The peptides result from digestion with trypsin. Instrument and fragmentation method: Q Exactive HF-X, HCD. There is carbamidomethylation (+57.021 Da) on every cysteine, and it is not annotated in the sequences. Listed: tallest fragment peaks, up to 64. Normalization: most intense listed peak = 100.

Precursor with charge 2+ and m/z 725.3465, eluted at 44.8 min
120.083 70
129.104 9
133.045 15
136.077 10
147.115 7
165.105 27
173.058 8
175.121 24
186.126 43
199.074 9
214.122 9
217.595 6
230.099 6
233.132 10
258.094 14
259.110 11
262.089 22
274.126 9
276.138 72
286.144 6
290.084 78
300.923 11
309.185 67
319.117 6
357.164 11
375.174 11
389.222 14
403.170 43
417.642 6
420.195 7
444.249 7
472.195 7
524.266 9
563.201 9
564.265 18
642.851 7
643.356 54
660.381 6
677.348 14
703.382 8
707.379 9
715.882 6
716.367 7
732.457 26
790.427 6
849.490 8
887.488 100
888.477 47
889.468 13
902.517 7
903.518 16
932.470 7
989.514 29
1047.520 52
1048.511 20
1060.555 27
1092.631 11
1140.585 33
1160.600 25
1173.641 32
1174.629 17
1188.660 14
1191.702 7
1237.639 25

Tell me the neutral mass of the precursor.
1448.678 Da, calculated as (m/z − 1.00728) × 2.

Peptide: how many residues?
11 residues.

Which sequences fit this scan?
CEICPLLTQCR
Posterior probability: 0.99

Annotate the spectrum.
175.121 -> y1 | 564.265 -> y4 | 677.348 -> y5 | 790.427 -> y6 | 887.488 -> y7 | 444.249 -> y7^2+ | 1047.520 -> y8 | 524.266 -> y8^2+ | 1160.600 -> y9 | 290.084 -> b2 | 403.170 -> b3 | 563.201 -> b4 | 133.045 -> a1 | 262.089 -> a2 | 375.174 -> a3

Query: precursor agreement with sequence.
The deviation from the calculated m/z of 725.3360 is +14.5 ppm.

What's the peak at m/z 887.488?
For m/z 887.488, the assignment is y7: the last 7 residues (PLLTQCR), charge 1+.

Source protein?
Endonuclease III (nth, A0A2R8A118, Carnobacterium divergens), residues 196 to 206.